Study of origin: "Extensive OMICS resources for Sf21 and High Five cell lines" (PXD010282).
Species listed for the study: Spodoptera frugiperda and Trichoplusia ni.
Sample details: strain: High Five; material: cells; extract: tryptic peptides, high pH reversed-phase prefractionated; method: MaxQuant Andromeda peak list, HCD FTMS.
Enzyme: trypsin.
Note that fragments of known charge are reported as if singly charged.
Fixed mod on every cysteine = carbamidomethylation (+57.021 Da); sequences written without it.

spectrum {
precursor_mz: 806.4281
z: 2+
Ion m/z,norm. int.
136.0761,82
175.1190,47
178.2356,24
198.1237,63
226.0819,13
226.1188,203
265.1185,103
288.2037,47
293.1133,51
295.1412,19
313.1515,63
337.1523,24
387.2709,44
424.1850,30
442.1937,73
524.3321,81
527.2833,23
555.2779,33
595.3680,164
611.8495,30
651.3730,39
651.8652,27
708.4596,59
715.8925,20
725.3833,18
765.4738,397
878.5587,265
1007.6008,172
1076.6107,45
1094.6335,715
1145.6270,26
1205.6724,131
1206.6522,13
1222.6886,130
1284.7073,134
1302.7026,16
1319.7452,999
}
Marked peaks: 175.1190: y1; 288.2037: y2; 387.2709: y3; 524.3321: y4; 595.3680: y5; 765.4738: y7; 878.5587: y8; 1007.6008: y9; 1094.6335: y10; 1222.6886: y11; 611.8495: y11 2+; 1319.7452: y12; 293.1133: b2; 1205.6724: y11-NH3; 651.3730: y12-H2O 2+; 651.8652: y12-NH3 2+; 715.8925: y13-H2O 2+; 265.1185: a2; 198.1237: internal PQ-CO; 226.1188: internal PQ; 295.1412: internal PQS-H2O; 313.1515: internal PQS; 442.1937: internal EPQS; 555.2779: internal PQSEL; 136.0761: imm. Y
Rank 1: YEPQSELGIAHVIR
Confidence: near certain
Modified residues: none
Precursor mass error: -0.0 ppm
Cleavages seen: 11 of 13
Organism: Trichoplusia ni
Neutral mass: 1610.842 Da